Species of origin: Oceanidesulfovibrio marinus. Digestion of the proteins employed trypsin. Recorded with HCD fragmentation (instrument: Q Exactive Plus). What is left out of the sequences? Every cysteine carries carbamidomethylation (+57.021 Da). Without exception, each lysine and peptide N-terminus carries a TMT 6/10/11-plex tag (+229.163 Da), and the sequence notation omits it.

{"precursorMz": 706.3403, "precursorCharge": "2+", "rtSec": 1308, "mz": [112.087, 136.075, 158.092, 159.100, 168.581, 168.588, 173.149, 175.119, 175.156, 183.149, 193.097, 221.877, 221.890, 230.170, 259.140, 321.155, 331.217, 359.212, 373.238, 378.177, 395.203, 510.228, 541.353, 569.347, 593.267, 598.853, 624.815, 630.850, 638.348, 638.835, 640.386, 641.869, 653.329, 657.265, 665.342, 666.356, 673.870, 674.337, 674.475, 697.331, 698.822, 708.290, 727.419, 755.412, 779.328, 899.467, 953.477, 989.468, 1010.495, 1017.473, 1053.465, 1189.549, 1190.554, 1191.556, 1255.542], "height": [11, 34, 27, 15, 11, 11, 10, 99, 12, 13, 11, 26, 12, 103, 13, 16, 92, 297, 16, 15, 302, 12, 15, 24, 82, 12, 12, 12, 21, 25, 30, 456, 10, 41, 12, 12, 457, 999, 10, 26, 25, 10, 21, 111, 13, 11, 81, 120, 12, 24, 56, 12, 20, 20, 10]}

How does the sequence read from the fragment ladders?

Charge 2+ and m/z 706.3403 put the neutral mass of the precursor at 1410.666 Da.

y series, read from the C-terminus, starting from water plus a proton (19.018):
y1 175.119: +156.101 = R
y3 395.203: +220.084 = a gap that could be G + Y
y4 510.228: +115.025 = D
y5 657.265: +147.037 = M(+15.99)
y(n) 1053.465: +396.200 = an open gap
MH+ exceeds the last y ion by 358.21, corresponding to E with the terminal +229.16

The b ladder begins at 1.007 (a proton) and is read from the N-terminus:
b1 359.212: +358.205 = E with the terminal +229.16
b3 569.347: +210.135 = a gap that could be L/I + P
b4 640.386: +71.039 = A
b5 755.412: +115.026 = D
b7 1017.473: +262.061 = a gap that could be D + M(+15.99), or M + M
Subtract the last b ion from the whole peptide (MH+, less water): 376.19 = an open gap

From these steps alone: E[210.135]ADM(+15.99)D[220.084]R.

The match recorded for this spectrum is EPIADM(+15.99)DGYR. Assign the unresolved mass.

PI weighs 210.137, for the gap of 210.135.
GY weighs 220.085, for the gap of 220.084.
Total: 1410.665 Da calculated, 1410.666 Da from the precursor.

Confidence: near certain, 99%
Identified fragments:
y1 +R: 175.119
y3 +GY: 395.203
y4 +D: 510.228
y5 +M(+15.99): 657.265
y9: 1053.465
b1 +E: 359.212
b3 +PI: 569.347
b4 +A: 640.386
b5 +D: 755.412
b7 +M(+15.99)D: 1017.473
y1-NH3: 158.092
y2-NH3: 321.155
y3-NH3: 378.177
y5-CH4SO: 593.267
y6-CH4SO: 708.290
y7-CH4SO: 779.328
y9-CH4SO: 989.468
b7-CH4SO: 953.477
b8-CH4SO: 1010.495
a1: 331.217
a3: 541.353
a5: 727.419
p-CH4SO++: 674.337
p-H2O++: 697.331
imm(R-NH3): 112.087
imm(Y): 136.075
whole tag: 230.170